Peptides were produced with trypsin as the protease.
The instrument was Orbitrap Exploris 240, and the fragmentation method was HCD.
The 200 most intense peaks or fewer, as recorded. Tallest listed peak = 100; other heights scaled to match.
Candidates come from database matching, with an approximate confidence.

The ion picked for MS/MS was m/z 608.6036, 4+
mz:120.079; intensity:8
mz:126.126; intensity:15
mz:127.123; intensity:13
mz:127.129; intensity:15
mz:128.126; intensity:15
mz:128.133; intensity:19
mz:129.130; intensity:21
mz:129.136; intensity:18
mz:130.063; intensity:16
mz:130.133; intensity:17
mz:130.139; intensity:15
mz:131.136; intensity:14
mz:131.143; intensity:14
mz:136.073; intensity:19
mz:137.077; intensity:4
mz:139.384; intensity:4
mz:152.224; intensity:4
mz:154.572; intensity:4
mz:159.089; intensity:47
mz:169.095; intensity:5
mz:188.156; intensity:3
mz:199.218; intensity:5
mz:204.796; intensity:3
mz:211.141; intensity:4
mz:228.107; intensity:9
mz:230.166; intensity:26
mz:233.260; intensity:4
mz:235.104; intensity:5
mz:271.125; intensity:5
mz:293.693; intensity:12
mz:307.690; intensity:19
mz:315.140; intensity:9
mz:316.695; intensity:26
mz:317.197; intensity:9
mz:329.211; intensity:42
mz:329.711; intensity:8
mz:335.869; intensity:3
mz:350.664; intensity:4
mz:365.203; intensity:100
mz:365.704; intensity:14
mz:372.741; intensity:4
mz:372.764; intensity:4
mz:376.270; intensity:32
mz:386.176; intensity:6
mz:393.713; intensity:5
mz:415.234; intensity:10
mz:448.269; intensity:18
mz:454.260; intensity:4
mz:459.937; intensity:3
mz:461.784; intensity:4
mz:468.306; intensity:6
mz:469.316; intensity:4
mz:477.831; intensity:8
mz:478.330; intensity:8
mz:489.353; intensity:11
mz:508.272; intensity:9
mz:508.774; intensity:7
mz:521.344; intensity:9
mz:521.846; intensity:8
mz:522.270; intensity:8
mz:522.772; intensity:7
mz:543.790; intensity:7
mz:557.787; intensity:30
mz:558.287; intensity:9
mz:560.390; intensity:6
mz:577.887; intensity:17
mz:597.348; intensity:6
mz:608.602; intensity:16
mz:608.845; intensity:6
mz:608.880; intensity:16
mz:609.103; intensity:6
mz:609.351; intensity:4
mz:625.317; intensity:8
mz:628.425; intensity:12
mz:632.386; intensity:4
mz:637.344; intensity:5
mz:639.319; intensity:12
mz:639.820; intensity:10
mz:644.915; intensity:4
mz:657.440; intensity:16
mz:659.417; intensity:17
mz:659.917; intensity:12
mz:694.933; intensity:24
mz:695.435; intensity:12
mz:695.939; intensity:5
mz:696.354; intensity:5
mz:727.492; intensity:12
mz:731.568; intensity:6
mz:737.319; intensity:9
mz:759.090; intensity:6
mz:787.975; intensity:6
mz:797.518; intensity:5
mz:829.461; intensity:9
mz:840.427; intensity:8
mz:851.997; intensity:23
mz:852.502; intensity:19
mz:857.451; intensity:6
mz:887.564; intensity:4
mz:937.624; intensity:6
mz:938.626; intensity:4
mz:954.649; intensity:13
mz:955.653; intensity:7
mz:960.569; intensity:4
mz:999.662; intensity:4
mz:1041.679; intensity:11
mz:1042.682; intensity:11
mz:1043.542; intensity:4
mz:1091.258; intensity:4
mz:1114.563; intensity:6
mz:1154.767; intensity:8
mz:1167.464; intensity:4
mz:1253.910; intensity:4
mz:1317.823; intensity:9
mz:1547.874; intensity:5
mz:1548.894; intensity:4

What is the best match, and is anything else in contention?
(tmt)-RVEN(deam)GAWAYLSPLVLRK(tmt), near certain

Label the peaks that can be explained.
ion	m/z
tag reporter	126.13
tag reporter	127.12
tag reporter	127.13
tag reporter	128.13
tag reporter	128.13
tag reporter	129.13
tag reporter	129.14
tag reporter	130.13
tag reporter	130.14
tag reporter	131.14
tag reporter	131.14
imm Y	136.07
imm Y+i	137.08
imm W	159.09
int(PL)	211.14
whole tag	230.17
int(AY)	235.10
b3(2+)	307.69
int(GAW)	315.14
b4(2+)	365.20
b4(2+)+i	365.70
y4(2+)	372.76
y1	376.27
int(GAWA)	386.18
b5(2+)	393.71
b2-NH3	468.31
y6-NH3(2+)	469.32
y6(2+)	477.83
y6(2+)+i	478.33
y7(2+)	521.34
y7(2+)+i	521.85
b7(2+)	522.27
b7(2+)+i	522.77
b8(2+)	557.79
b8(2+)+i	558.29
y8(2+)	577.89
b3-NH3	597.35
precursor(4+)	608.60
y3-NH3	628.43
b9(2+)	639.32
b9(2+)+i	639.82
y9(2+)	659.42
y9(2+)+i	659.92
y10(2+)	694.93
y10(2+)+i	695.44
y10(2+)+2i	695.94
y4-NH3	727.49
y11(2+)	787.98
a6	829.46
b6-NH3	840.43
y13(2+)	852.00
y13(2+)+i	852.50
b6	857.45
y6-NH3	937.62
y6-NH3+i	938.63
y6	954.65
y6+i	955.65
y7	1041.68
y7+i	1042.68
b7	1043.54
b8	1114.56
y8	1154.77
y9	1317.82